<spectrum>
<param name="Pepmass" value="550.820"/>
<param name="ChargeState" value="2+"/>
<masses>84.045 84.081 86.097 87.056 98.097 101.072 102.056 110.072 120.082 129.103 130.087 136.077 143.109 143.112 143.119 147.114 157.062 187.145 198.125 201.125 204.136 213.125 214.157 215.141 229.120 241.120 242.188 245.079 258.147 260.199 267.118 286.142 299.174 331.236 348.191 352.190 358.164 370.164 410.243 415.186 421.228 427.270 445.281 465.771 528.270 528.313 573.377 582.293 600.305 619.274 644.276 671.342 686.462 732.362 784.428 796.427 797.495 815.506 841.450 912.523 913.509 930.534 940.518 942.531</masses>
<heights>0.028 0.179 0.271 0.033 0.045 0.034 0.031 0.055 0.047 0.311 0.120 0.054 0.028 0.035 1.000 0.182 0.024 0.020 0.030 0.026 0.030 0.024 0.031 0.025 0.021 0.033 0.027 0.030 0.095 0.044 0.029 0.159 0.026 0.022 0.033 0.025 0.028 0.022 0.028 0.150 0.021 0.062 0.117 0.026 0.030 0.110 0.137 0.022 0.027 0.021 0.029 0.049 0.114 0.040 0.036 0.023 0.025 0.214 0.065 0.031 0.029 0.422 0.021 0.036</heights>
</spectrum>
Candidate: [Acetyl]-LN[Deamidated]SGLKNAIK 99%
Modified residues: acetylation on the N-terminus and deamidation on N2 | Elemental formula: C48H85N13O16 | Calculated monoisotopic mass: 1099.6237 Da | Matched intensity: 40% | Residues the ladder does not order: L1-S3
Assignments: {"y1": 147.114, "y2": 260.199, "y3": 331.236, "y4": 445.281, "y5": 573.377, "y6": 686.462, "b3": 358.164, "b4": 415.186, "b5": 528.270, "b8": 841.450, "b8^2": 421.228, "y1-18": 129.103, "y1-17": 130.087, "y2-18": 242.188, "y4-18": 427.270, "SGL internal": 258.147, "NAI internal": 299.174, "K-17 immonium": 84.081, "L/I immonium": 86.097, "N immonium": 87.056}

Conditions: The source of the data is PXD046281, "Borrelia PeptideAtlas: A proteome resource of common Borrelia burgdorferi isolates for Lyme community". In terms of species, the sample is from Borreliella burgdorferi. Recorded for this sample: run type: fraction series; strain: B31-5A4; extract: total proteome, high pH reversed-phase fractionation; fraction: fraction 1.